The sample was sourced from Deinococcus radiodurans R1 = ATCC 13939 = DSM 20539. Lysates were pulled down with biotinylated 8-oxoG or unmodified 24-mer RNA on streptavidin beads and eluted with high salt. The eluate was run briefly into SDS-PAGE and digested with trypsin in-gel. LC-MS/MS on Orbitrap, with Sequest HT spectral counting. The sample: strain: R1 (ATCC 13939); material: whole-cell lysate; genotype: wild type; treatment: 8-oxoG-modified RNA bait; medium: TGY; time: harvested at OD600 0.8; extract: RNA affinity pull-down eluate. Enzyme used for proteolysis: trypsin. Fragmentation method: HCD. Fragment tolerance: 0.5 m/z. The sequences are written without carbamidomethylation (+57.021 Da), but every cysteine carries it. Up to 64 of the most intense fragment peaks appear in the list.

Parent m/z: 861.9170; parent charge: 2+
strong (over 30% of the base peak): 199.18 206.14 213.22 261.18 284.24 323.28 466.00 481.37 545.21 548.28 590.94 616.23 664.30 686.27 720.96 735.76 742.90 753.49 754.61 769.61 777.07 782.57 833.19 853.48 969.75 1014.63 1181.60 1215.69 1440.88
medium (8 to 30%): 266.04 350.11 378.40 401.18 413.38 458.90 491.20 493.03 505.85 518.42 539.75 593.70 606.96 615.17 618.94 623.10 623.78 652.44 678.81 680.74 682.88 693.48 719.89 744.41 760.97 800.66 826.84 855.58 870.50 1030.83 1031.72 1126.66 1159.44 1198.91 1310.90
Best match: QGPPQGQGTQQAQGGQR (0.90)
Modifications: none
Calculated mass: 1721.8194 Da
Precursor error: +0.1 ppm
Explained intensity: 19%
Bond coverage: 7 of 16
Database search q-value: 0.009
Taxon: Deinococcus radiodurans
What each peak is:
545.21 → y5
616.23 → y6
744.41 → y7
1215.69 → y12
1440.88 → y14
720.96 → y14++
769.61 → y15++
693.48 → b7
266.04 → b3-NH3
491.20 → b5-NH3
548.28 → b6-NH3